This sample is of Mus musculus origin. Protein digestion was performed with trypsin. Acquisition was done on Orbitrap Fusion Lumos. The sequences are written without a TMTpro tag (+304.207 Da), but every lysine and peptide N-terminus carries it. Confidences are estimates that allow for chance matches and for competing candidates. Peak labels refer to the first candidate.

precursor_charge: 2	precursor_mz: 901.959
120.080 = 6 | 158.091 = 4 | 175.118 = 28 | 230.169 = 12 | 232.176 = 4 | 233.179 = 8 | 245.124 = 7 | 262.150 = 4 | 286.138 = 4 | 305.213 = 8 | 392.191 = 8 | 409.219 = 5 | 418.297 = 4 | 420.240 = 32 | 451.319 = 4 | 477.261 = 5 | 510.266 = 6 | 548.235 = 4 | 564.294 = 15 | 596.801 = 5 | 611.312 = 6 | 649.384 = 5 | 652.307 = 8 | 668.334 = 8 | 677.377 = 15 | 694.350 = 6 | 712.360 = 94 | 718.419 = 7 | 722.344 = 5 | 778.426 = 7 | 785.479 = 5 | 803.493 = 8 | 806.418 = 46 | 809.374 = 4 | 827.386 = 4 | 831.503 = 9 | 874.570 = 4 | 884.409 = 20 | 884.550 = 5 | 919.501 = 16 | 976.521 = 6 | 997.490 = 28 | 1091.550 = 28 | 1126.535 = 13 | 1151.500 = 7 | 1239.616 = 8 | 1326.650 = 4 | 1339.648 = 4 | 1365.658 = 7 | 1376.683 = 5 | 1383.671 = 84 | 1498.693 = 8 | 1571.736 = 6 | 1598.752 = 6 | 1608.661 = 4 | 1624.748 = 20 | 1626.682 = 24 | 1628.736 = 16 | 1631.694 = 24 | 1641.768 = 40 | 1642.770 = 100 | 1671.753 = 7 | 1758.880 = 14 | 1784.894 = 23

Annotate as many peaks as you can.
712.36 (y6), 1383.67 (y13), 806.42 (b5), 420.24 (b1), 1091.55 (b8), 997.49 (y9), 175.12 (y1), 884.41 (y8), 919.50 (b6), 677.38 (b4), 564.29 (b3), 1126.54 (y10), 1239.62 (y11), 392.19 (y3-17), 305.21 (tag ion), 1365.66 (y13-18), 778.43 (a5), 245.12 (y2-17), 611.31 (y5), 120.08 (F immonium), 694.35 (y6-18), 510.27 (y4), 976.52 (b7), 477.26 (b2), 1376.68 (b11-18), 409.22 (y3), 649.38 (a4), 286.14 (internal-IGD), 1326.65 (y12), 158.09 (y1-17), 809.37 (y7-18), 827.39 (y7), 262.15 (y2)

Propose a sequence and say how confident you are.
{"DGSLEIGDTTTFSR": "99%"}